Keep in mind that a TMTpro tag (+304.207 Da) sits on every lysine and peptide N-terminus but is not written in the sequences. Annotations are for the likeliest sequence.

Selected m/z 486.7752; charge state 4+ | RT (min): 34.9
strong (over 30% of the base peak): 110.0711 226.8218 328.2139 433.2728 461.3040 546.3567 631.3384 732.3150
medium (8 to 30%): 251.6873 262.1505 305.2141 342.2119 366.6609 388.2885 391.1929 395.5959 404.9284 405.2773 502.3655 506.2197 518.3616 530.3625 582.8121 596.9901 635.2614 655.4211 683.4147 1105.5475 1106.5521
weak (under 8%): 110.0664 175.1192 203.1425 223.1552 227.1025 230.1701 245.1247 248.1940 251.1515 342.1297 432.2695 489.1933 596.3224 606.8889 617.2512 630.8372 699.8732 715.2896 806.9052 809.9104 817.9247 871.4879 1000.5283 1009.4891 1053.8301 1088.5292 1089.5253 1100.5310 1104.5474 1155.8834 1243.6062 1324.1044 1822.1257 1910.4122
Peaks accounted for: 110.0711 immonium H; 175.1192 y1; 223.1552 int(LH-CO); 227.1025 int(PE); 245.1247 y2-NH3; 251.1515 int(LH); 262.1505 y2; 305.2141 cleaved tag; 342.1297 int(PED); 342.2119 b3(2+); 366.6609 y6(2+); 391.1929 y3; 404.9284 b5(3+); 405.2773 a1; 433.2728 b1; 489.1933 y4-NH3; 502.3655 int(PK-CO); 506.2197 y4; 518.3616 a2; 530.3625 int(PK); 546.3567 b2; 582.8121 y7(2+); 606.8889 b5(2+); 617.2512 y5-H2O; 631.3384 y8(2+); 635.2614 y5; 655.4211 b6(2+); 683.4147 b3; 699.8732 y9(2+); 715.2896 y6-NH3; 732.3150 y6; 871.4879 int(PKPED); 1000.5283 int(PKPEDE)
Likeliest peptide: QLHPKPEDESR
Probability correct: 99%
Elemental formula: C72[13C]14H140N20[15N]4O26; Mass error: -0.2 ppm; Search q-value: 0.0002; Precursor neutral mass: 1943.072 Da

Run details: Enzymatic digestion was performed using trypsin. Source instrument: Orbitrap Fusion Lumos.